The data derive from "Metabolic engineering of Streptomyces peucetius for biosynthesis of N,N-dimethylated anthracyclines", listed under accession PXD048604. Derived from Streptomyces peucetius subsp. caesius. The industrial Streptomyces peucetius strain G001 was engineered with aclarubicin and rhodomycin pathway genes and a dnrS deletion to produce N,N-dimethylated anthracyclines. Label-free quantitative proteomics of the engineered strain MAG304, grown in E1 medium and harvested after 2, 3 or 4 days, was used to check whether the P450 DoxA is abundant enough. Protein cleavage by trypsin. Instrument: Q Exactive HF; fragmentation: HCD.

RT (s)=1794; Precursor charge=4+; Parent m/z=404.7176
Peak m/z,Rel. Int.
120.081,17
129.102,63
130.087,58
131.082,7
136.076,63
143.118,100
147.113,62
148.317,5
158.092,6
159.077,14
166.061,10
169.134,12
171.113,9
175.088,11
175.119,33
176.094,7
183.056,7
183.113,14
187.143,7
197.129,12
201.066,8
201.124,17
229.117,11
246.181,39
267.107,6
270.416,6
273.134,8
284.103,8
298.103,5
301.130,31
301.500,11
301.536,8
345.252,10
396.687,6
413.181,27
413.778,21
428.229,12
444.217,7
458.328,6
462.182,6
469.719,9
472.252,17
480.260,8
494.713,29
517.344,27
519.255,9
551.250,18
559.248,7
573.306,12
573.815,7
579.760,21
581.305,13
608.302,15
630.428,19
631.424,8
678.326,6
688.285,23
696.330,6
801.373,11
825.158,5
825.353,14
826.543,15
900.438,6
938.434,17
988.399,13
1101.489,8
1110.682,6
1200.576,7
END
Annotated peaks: [(147.113, "y1"), (246.181, "y2"), (345.252, "y3"), (458.328, "y4"), (573.306, "y10^2+"), (428.229, "y11^3+"), (171.113, "b2"), (579.760, "b10^2+"), (129.102, "y1-18"), (130.087, "y1-17"), (143.118, "a2"), (444.217, "internal-TRAD"), (136.076, "imm(Y)")]
Peptide matches:
1. GIYHETRADDLVVK [99%]
PTMs: none
Calculated monoisotopic mass: 1614.8366 Da
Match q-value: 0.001
Protein: Acetyl-CoA C-acyltransferase (OGH68_29140, A0ABY6IDP4)
Position in protein: 25-38
Measured neutral mass: 1614.841 Da
Residues whose order the peaks leave open: G1-I2, E5-D10